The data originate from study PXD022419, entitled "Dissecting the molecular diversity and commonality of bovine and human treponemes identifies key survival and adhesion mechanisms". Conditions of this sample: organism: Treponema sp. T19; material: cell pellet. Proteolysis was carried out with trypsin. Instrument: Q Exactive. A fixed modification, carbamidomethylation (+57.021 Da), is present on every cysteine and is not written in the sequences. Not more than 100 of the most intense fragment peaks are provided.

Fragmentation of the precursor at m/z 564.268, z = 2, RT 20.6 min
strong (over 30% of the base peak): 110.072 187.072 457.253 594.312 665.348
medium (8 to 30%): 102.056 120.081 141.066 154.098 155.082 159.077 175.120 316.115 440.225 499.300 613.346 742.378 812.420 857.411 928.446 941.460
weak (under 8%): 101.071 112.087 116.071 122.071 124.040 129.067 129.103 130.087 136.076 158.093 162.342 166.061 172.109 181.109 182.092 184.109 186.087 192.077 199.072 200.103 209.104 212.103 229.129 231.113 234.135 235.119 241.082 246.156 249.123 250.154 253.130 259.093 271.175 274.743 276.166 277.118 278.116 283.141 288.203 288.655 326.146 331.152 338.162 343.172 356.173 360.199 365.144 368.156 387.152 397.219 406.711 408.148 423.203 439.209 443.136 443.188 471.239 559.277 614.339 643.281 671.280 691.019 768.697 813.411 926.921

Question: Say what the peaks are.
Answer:
175.120 y1+
246.156 y2+
360.199 y3+
457.253 y4+
594.312 y5+
665.348 y6+
812.420 y7+
406.711 y7++
941.460 y8+
471.239 y8++
187.072 b2+
316.115 b3+
671.280 b6+
158.093 y1-NH3+
229.129 y2-NH3+
343.172 y3-NH3+
440.225 y4-NH3+
159.077 a2+
643.281 a6+
181.109 int(AH-CO)
184.109 int(PN-CO)
186.087 int(NA)
209.104 int(AH)
212.103 int(PN)
235.119 int(HP)
241.082 int(EE-H2O)
249.123 int(EF-CO)
259.093 int(EE)
277.118 int(EF)
283.141 int(PNA)
356.173 int(FAH)
102.056 imm(E)
110.072 imm(H)
112.087 imm(R-NH3)
120.081 imm(F)

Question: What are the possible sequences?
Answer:
1) GEEFAHPNAR: high

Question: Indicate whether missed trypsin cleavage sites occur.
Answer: None.